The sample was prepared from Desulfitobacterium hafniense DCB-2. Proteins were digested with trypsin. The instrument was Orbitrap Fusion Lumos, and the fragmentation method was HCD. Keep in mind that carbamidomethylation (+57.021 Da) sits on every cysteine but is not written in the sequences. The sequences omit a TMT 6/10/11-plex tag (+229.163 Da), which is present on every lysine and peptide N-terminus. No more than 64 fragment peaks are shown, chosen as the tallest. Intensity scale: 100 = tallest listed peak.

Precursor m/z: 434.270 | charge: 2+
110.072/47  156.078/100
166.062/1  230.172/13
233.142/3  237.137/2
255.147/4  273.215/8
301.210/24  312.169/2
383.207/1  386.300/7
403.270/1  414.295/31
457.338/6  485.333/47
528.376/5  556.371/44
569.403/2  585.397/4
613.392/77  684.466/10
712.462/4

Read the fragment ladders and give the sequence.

Precursor m/z 434.270, charge 2+, neutral mass 866.525 Da.

Take water plus a proton (19.018) as the start and read the y series from the C-terminus:
y1 156.078: +137.060 = H
y2 255.147: +99.069 = V
y3 312.169: +57.022 = G
y4 383.207: +71.038 = A
Last y ion to MH+: 484.33 = a gap consistent with R + V, after taking off the terminal +229.16

b ladder, read from the N-terminal end, beginning with a proton (1.007):
b1 301.210: +300.203 = A with the terminal +229.16
b2 414.295: +113.085 = L/I
b3 485.333: +71.038 = A
b4 556.371: +71.038 = A
b5 613.392: +57.021 = G
b6 712.462: +99.070 = V
Remainder from the last b ion to MH+ minus water: 137.06 = H

The peptide matched here is ALAAGVH; its mass is calculated as 866.518 Da. The ladders do not distinguish L from I.

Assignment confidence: 99%
Assigned peaks: y1 = 156.078; b5 = 613.392; b3 = 485.333; imm(H) = 110.072; b4 = 556.371; b2 = 414.295; b1 = 301.210; cleaved tag = 230.172; a6 = 684.466; a1 = 273.215; a2 = 386.300; a3 = 457.338; a4 = 528.376; a5 = 585.397; b6 = 712.462; y2 = 255.147; y3 = 312.169; y2-H2O = 237.137; y4 = 383.207